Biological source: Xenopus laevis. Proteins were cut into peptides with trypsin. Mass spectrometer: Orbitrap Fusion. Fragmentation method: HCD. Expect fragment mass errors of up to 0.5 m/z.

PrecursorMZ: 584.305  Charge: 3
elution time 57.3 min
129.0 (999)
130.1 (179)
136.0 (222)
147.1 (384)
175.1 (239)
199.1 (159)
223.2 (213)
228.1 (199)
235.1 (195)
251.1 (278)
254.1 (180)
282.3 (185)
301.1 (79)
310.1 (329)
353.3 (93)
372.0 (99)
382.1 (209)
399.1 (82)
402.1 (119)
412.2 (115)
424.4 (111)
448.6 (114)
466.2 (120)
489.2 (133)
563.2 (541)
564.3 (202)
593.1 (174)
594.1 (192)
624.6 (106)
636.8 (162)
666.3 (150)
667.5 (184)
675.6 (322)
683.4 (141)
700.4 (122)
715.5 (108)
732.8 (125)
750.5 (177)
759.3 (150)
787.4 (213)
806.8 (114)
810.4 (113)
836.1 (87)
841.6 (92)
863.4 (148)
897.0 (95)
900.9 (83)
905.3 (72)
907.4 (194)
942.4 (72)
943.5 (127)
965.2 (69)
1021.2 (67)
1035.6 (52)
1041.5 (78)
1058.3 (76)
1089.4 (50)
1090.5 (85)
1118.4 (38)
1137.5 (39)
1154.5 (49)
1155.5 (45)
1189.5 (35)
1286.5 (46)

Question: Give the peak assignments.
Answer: 136.0 Imm-Y | 147.1 a(2) | 175.1 b(2) | 282.3 y(5)^2+ | 310.1 y(2) | 402.1 b(4) | 466.2 y(4) | 563.2 y(5) | 564.3 y(5) isotope | 675.6 y(12)^2+ | 732.8 y(13)^2+ | 942.4 b(9) | 1089.4 b(10) | 1137.5 y(10)

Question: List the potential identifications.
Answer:
  SSLNPDAKEFVPGVKY: 99%

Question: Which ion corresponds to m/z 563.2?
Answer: It is y(5) at m/z 563.2: the last 5 residues (PGVKY), charge 1+.

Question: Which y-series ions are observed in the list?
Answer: y2, y4, y5, y10, y12 and y13.

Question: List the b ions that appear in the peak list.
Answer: b2, b4, b9 and b10.